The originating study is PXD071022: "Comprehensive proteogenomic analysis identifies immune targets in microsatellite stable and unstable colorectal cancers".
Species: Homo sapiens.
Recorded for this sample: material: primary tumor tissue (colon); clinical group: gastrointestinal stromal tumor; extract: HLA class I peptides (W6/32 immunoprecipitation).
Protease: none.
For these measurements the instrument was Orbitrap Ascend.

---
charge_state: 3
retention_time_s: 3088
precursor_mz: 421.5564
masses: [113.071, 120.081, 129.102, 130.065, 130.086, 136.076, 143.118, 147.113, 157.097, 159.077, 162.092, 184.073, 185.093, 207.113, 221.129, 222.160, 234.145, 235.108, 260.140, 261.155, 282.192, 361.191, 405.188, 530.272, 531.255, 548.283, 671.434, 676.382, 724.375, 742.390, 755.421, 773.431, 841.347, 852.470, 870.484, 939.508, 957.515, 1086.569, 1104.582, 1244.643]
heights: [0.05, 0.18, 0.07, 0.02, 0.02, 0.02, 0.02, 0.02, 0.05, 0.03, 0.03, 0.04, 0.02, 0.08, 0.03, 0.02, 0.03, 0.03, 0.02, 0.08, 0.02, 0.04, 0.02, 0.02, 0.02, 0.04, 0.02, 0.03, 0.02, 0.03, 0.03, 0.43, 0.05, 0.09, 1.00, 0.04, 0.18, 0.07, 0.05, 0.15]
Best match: GTFSPPKQWSK
How sure: 99%
Mass error: +1.5 ppm; Explained intensity: 80%; Cleavages seen: 8 of 10; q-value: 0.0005; Source protein: Dapper homolog 1 (DACT1, Q9NYF0); Position in protein: 411-421; Species: Homo sapiens; Precursor neutral mass: 1261.647 Da; Order not fixed by the main ion series: G1-T2, Q8-W9
Annotated peaks: 120.081 (F immonium), 129.102 (y1-H2O), 130.086 (y1-NH3), 147.113 (y1), 157.097 (int SP-CO), 159.077 (b2), 185.093 (int SP), 207.113 (int FS-CO), 234.145 (y2), 235.108 (int FS), 530.272 (y4-H2O), 531.255 (y4-NH3), 548.283 (y4), 676.382 (y5), 724.375 (int PPKQWS), 755.421 (y6-H2O), 773.431 (y6), 852.470 (y7-H2O), 870.484 (y7), 939.508 (y8-H2O), 957.515 (y8), 1086.569 (y9-H2O), 1104.582 (y9)